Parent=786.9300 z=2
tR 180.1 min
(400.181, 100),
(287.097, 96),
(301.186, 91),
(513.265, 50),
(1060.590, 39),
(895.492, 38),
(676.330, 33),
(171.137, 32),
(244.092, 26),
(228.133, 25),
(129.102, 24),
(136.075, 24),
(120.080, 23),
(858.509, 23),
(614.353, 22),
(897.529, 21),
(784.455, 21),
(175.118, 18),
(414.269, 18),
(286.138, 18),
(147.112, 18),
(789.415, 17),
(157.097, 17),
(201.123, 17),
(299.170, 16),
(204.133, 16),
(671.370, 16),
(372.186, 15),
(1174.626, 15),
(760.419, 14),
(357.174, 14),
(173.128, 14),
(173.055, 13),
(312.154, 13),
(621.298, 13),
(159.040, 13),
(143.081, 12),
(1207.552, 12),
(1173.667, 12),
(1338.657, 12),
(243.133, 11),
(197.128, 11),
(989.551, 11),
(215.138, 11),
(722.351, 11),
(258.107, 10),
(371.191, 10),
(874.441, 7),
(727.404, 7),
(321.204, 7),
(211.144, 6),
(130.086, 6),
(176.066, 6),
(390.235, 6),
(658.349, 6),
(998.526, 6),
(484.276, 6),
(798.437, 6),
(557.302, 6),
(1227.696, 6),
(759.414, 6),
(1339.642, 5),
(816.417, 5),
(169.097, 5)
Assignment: [Carbamyl]-DQLIYLLEQLPGK
ID confidence: almost certain
Mods: carbamylation on the N-terminus | Molecular formula: C72H117N17O22 | Share of listed intensity explained: 56% | Protein's organism: Homo sapiens | Precursor neutral mass: 1571.845 Da | Order not shown by the fragments: E8-Q9
Assignments: 129.102 is y1-H2O, 130.086 is y1-NH3, 136.075 is imm(Y), 147.112 is y1, 159.040 is b1, 204.133 is y2, 211.144 is int. LP, 215.138 is int. LE-CO, 243.133 is int. LE, 258.107 is int. EQ, 287.097 is b2, 301.186 is y3, 371.191 is int. LEQ, 372.186 is a3, 390.235 is int. LIY, 400.181 is b3, 414.269 is y4, 484.276 is int. LLEQ, 513.265 is b4, 671.370 is y6, 676.330 is b5, 784.455 is y7, 789.415 is b6, 897.529 is y8, 1060.590 is y9

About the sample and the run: The analysed material came from Homo sapiens. The sample: run type: fraction series; strain: HEK293; material: cells; dose: 1 mg peptide; fraction: 01. Protease: trypsin. MS/MS fragmentation: HCD.